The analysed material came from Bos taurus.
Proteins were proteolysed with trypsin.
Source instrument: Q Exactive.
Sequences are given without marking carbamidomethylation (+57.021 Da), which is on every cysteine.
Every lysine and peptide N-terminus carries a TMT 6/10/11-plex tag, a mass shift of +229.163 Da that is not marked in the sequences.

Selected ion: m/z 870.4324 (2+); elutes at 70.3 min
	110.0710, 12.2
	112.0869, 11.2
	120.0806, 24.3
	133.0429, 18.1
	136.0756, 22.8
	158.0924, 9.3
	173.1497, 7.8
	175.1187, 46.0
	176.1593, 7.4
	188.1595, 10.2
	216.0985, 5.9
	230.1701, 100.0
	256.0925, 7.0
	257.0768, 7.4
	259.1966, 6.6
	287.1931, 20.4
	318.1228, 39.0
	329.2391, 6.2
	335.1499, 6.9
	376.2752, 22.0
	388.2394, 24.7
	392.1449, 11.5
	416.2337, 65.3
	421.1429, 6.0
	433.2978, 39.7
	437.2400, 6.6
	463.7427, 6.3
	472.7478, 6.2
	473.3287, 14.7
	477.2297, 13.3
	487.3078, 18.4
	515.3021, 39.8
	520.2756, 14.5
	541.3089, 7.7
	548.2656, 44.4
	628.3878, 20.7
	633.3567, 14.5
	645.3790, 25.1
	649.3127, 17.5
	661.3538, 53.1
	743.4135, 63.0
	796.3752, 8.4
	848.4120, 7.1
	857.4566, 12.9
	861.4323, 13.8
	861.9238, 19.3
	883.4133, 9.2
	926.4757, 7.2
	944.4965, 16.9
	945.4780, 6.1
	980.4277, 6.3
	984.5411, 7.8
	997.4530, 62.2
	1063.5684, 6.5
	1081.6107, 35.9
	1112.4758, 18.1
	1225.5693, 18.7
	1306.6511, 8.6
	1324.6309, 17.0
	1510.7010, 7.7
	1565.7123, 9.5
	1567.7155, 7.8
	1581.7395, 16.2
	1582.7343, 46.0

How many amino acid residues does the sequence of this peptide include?
14 residues.

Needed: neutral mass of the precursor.
The expression (m/z − 1.00728) × 2 evaluates to 1738.850 Da.

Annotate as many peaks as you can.
| m/z | ion |
|---|---|
| 175.1187 | y1 |
| 335.1499 | y2 |
| 548.2656 | y5 |
| 649.3127 | y6 |
| 796.3752 | y7 |
| 883.4133 | y8 |
| 997.4530 | y9 |
| 1112.4758 | y10 |
| 1225.5693 | y11 |
| 1324.6309 | y12 |
| 287.1931 | b1 |
| 416.2337 | b2 |
| 515.3021 | b3 |
| 628.3878 | b4 |
| 743.4135 | b5 |
| 857.4566 | b6 |
| 944.4965 | b7 |
| 1306.6511 | b11 |
| 158.0924 | y1-NH3 |
| 318.1228 | y2-NH3 |
| 980.4277 | y9-NH3 |
| 926.4757 | b7-H2O |
| 259.1966 | a1 |
| 388.2394 | a2 |
| 487.3078 | a3 |
| 861.4323 | prec-H2O^2 |
| 861.9238 | prec-NH3^2 |
| 216.0985 | internal-TGG |
| 112.0869 | Imm-R-NH3 |
| 120.0806 | Imm-F |
| 133.0429 | Imm-C(cam) |
| 230.1701 | cleaved tag |

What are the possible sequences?
1. GEVLDNSFTGGVCR | almost certain, 99%

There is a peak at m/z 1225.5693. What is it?
What appears at m/z 1225.5693 is y11, namely the last 11 residues (LDNSFTGGVCR), charge 1+.

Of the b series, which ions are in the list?
b1, b2, b3, b4, b5, b6, b7 and b11.

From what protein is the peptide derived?
Complement component C6 (C6, Q29RU4), residues 206 to 219.